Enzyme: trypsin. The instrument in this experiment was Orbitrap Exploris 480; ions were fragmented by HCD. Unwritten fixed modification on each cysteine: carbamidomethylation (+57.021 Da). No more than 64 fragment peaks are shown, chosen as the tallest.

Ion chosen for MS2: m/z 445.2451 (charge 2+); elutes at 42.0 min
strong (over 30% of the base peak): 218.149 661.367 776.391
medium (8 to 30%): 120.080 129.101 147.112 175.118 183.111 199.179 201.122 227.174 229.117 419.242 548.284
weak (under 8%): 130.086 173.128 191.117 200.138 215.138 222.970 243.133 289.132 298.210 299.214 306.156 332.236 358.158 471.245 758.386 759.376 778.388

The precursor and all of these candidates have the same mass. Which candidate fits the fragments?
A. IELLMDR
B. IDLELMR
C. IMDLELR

B, i.e. IDLELMR. Ion types: b and y; matched: 3 for A, 8 for B and 2 for C.

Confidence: 99%
Interpreted peaks:
mz,ion
776.391,y(6)
661.367,y(5)
201.122,a(2)
229.117,b(2)
548.284,y(4)
419.242,y(3)
175.118,y(1)
358.158,int DLE
306.156,y(2)
243.133,int LE
758.386,y(6)-18
289.132,y(2)-17
759.376,y(6)-17
471.245,b(4)
215.138,int LE-28